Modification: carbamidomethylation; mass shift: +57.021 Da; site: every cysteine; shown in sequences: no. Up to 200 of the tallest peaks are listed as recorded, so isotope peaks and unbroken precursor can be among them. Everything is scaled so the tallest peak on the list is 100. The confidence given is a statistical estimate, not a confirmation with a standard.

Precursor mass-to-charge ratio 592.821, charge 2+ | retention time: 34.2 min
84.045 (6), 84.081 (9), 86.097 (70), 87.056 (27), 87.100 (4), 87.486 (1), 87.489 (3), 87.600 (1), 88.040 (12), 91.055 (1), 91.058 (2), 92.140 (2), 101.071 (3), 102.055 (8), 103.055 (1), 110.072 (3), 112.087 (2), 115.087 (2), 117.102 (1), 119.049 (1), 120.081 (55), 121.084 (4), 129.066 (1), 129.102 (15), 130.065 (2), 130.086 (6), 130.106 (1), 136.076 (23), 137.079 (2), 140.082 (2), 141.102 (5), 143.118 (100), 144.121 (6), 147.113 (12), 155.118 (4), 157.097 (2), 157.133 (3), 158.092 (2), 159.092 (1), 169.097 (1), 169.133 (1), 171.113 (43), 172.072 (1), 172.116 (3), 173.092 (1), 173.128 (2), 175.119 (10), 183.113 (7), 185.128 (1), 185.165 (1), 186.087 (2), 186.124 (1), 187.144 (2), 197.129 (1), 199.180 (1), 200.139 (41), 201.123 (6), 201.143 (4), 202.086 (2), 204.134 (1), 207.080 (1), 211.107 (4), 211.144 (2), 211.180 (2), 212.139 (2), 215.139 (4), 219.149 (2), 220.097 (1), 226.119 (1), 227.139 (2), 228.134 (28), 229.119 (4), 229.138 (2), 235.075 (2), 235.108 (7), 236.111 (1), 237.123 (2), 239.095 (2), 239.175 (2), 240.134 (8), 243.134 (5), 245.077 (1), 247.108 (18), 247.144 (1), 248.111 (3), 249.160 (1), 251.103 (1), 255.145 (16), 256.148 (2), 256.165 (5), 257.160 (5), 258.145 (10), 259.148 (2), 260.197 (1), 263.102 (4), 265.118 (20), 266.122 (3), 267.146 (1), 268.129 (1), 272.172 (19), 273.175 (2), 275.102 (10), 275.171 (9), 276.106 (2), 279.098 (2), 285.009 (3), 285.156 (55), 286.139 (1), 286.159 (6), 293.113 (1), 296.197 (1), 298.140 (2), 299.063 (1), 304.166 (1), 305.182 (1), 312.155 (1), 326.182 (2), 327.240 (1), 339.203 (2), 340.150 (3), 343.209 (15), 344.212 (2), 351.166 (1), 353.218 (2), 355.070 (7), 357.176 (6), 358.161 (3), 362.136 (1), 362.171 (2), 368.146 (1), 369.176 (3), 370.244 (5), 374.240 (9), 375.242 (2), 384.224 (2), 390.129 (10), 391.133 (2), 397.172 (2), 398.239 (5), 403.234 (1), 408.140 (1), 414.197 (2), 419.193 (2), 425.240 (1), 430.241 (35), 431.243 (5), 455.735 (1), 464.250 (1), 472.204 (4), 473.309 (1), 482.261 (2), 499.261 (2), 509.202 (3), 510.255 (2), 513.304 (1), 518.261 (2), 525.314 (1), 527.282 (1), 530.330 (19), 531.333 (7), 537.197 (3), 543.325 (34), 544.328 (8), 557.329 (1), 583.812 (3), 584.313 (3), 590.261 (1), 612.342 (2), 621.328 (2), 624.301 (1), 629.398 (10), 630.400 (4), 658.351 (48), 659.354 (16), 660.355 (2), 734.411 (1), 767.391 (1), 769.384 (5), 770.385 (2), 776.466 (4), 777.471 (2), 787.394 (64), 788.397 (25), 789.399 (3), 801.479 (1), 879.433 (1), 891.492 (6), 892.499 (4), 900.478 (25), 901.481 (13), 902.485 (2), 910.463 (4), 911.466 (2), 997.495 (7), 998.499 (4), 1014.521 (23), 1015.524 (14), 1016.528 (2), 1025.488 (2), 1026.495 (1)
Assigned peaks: 175.119 = y(1) +R | 272.172 = y(2) +P | 343.209 = y(3) +A | 430.241 = y(4) +S | 543.325 = y(5) +I | 658.351 = y(6) +D | 787.394 = y(7) +E | 900.478 = y(8) +L | 1014.521 = y(9) +N | 171.113 = b(2) +GI | 285.156 = b(3) +N | 398.239 = b(4) +L | 527.282 = b(5) +E | 158.092 = y(1)-17 | 255.145 = y(2)-17 | 326.182 = y(3)-17 | 525.314 = y(5)-18 | 769.384 = y(7)-18 | 997.495 = y(9)-17 | 267.146 = b(3)-18 | 268.129 = b(3)-17 | 510.255 = b(5)-17 | 624.301 = b(6)-18 | 143.118 = a(2) | 257.160 = a(3) | 370.244 = a(4) | 583.812 = precursor-18(2+) | 141.102 = AP-28 internal | 169.097 = AP internal | 173.128 = IS-28 internal | 183.113 = IS-18 internal | 200.139 = IN-28 internal | 201.123 = IS internal | 215.139 = LE-28 internal | 228.134 = IN internal | 229.119 = DI internal | 243.134 = LE internal | 245.077 = ED internal | 340.150 = LED-18 internal | 357.176 = NLE internal | 358.161 = LED internal | 472.204 = NLED internal | 84.045 = imm E-18 | 86.097 = imm L/I | 87.056 = imm N | 88.040 = imm D | 102.055 = imm E | 112.087 = imm R-17 | 87.100 = imm L/I 13C | 144.121 = a(2) 13C | 172.116 = b(2) 13C | 201.143 = IN-28 internal 13C | 229.138 = IN internal 13C | 256.148 = y(2)-17 13C | 273.175 = y(2) 13C | 286.159 = b(3) 13C | 344.212 = y(3) 13C | 431.243 = y(4) 13C | 544.328 = y(5) 13C | 584.313 = precursor-18(2+) 13C | 659.354 = y(6) 13C | 660.355 = y(6) 13C2 | 770.385 = y(7)-18 13C | 788.397 = y(7) 13C | 789.399 = y(7) 13C2 | 901.481 = y(8) 13C | 902.485 = y(8) 13C2 | 998.499 = y(9)-17 13C | 1015.524 = y(9) 13C | 1016.528 = y(9) 13C2
Possible identities: {"GINLEDISAPR": "almost certain, 99%"}
Modifications: none | Theoretical neutral mass: 1183.6197 Da | Intensity explained: 66% | Bond coverage: 9 of 10 | Observed mass: 1183.627 Da | Peptide ends: one end was not made by the enzyme | Order taken from the database: G1-I2

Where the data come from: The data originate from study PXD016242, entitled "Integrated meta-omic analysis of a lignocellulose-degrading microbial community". Recorded for this sample: organism: SEM1b microbial consortium (Ruminiclostridium thermocellum, Coprothermobacter proteolyticus, Methanothermobacter thermautotrophicus and others); material: cells from culture; medium: spruce cellulose medium; time: 23 h. Proteolysis was carried out with trypsin. Which instrument and fragmentation? Q Exactive and HCD.